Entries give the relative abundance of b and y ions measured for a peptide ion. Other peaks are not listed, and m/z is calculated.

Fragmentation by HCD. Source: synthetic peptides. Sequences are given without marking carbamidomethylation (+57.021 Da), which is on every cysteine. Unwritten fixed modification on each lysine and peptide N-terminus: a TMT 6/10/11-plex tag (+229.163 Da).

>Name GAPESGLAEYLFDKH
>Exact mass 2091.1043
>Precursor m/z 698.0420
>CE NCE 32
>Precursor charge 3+
       m/z  Intensity assignment
   120.081          6     imm. F
   156.077         62         y1
   257.171         40       y2++
   287.192          3         b1
   314.684         16       y3++
   358.229         26         b2
   388.219         51       y4++
   444.761         37       y5++
   513.335         52         y2
   526.292         35       y6++
   584.324         19         b4
   590.814         14       y7++
   626.332         15       y8++
   628.362         56         y3
   671.356          9         b5
   682.874          2       y9++
   711.385          3      y10++
   728.378         97         b6
   754.901          3      y11++
   775.430        100         y4
   841.462         46         b7
   867.949          6      y13++
   888.514         43         y5
   903.467          1      y14++
   912.499         26         b8
   969.025         42      b14++
  1041.541         60         b9
  1051.577         24         y6
  1180.620         14         y7
  1204.605         20        b10
  1251.657          7         y8
  1317.689          7        b11
  1579.784          3        b13

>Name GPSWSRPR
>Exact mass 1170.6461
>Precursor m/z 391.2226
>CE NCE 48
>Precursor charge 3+
       m/z  Intensity assignment
   175.119         52         y1
   272.172         36         y2
   287.192        100         b1
   384.244          6         b2
   394.712          4       y6++
   471.276         23         b3
   499.274          5       b7++
   515.305          4         y4
   657.356          2         b4
   701.384          2         y5
   788.416          3         y6

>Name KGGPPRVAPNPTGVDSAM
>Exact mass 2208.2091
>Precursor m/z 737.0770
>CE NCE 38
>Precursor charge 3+
       m/z  Intensity assignment
   150.058         34         y1
   221.095         14         y2
   294.218          3       b1++
   308.127          2         y3
   322.728          1       b2++
   351.239          7       b3++
   526.342         10       b6++
   575.877          3       b7++
   587.428          8         b1
   611.395         12       b8++
   659.922          5       b9++
   701.471          3         b3
   716.943        100      b10++
   765.469          5      b11++
   815.993         14      b12++
   844.504         36      b13++
   894.038          4      b14++
   951.552         21      b15++
   995.068          5      b16++